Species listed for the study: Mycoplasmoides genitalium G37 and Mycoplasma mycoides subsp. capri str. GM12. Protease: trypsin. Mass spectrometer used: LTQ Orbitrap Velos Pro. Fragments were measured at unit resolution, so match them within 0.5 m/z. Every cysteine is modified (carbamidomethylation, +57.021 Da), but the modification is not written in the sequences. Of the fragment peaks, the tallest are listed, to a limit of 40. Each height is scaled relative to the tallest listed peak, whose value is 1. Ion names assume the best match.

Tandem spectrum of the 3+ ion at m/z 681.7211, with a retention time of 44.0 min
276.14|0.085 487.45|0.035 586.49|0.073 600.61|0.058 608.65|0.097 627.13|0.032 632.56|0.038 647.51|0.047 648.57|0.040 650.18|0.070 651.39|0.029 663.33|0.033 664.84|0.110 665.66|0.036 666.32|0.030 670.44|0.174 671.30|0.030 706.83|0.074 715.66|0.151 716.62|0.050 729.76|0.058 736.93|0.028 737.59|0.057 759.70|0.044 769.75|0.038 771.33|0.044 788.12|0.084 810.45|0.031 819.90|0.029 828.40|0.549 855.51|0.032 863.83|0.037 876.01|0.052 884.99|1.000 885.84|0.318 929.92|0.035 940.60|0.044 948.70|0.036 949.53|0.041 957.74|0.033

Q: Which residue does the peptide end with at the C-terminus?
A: Lysine [K].

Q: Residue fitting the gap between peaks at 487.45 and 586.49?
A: Between the peaks lies a gap of 99.04, matching valine (V), for which the residue mass is 99.07.

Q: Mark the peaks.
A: 276.14 b2, 487.45 y4, 586.49 y5, 600.61 y10 2+, 608.65 b10 2+, 632.56 b5, 650.18 y11 2+, 664.84 b11 2+, 715.66 y6, 716.62 y6 isotope, 771.33 y13 2+, 828.40 y7 or y14 2+, 884.99 y15 2+, 948.70 y16 2+, 957.74 y8

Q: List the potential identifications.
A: FQINELVNKELEVLNLK
Match probability: 99%

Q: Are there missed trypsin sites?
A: Cleavage did not occur after K9; the total is 1.

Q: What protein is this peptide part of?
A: Ribosome maturation factor RimP (rimP, Q6MTP6, Mycoplasma mycoides), residues 9 to 25.

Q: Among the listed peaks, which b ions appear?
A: b2, b5, b10 and b11.

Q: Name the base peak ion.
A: The peak at m/z 884.99 is assigned to y15 2+, which represents the last 15 residues (INELVNKELEVLNLK), charge 2+.